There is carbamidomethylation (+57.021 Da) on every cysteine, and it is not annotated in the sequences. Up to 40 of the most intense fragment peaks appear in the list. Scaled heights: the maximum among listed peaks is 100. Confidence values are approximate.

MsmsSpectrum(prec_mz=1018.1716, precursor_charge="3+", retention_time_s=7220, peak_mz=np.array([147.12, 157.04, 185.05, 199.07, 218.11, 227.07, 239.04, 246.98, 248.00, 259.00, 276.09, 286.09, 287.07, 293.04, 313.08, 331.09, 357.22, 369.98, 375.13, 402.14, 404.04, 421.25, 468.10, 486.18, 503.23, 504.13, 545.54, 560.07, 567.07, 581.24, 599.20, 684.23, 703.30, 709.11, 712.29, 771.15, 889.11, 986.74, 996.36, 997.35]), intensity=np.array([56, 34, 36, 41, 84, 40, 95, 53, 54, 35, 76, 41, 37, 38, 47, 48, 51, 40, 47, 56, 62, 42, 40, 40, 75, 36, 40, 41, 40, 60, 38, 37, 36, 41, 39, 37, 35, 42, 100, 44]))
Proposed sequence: unassigned
Neutral mass: 3051.493 Da

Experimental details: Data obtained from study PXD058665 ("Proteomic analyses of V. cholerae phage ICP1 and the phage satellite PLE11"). The study covers Vibrio cholerae O1 biovar El Tor str. N16961 and Vibrio phage ICP1_2006_E. Experimental condition: strain: ICP1_2006_Dha_E deltaCRISPR deltacas2-3; material: purified ICP1 virions; genotype: PLE-negative host; treatment: infection with ICP1_2006_Dha_E deltaCRISPR deltacas2-3 at MOI 2.5. Proteolytic enzyme: trypsin. Fragmentation by HCD; spectra measured on Orbitrap Fusion Lumos. Fragments were measured at unit resolution, so match them within 0.5 m/z.